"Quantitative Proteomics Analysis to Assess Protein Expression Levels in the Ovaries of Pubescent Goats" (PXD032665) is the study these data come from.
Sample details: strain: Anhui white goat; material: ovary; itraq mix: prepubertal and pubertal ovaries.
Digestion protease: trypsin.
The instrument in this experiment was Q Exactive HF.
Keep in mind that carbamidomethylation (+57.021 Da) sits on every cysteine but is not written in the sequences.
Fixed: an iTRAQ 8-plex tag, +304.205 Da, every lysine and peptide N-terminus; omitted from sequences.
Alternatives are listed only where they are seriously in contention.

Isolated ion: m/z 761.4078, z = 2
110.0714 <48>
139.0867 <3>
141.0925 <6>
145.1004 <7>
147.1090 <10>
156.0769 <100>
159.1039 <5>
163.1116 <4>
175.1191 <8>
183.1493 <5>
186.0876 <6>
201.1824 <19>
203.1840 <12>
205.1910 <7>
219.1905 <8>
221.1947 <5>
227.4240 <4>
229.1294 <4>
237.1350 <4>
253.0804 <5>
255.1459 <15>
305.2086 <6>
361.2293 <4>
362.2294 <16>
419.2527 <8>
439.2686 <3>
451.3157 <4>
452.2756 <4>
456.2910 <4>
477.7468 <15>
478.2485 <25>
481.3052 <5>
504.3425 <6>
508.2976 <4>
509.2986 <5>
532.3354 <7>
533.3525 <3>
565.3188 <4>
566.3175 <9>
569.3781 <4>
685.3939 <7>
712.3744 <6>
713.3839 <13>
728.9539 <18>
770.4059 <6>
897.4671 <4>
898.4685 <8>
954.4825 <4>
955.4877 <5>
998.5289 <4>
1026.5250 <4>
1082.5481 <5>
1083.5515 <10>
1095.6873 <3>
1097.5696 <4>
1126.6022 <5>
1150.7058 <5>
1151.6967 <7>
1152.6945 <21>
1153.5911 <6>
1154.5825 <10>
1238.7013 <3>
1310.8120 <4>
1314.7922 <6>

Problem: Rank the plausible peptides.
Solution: {"GFGFGQGAGALVH": "near certain, 99%"}

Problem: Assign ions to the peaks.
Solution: 156.0769 is y1, 255.1459 is y2, 439.2686 is y4, 362.2294 is b1, 509.2986 is b2, 566.3175 is b3, 713.3839 is b4, 770.4059 is b5, 898.4685 is b6, 955.4877 is b7, 1026.5250 is b8, 1083.5515 is b9, 1154.5825 is b10, 237.1350 is y2-H2O, 481.3052 is a2, 685.3939 is a4, 998.5289 is a8, 186.0876 is int GQ, 110.0714 is H immonium, 305.2086 is cleaved tag

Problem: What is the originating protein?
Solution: Cysteine and glycine-rich protein 1 (CSRP1, A0A452FF32), residues 179 to 191.

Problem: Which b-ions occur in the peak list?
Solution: b1, b2, b3, b4, b5, b6, b7, b8, b9 and b10.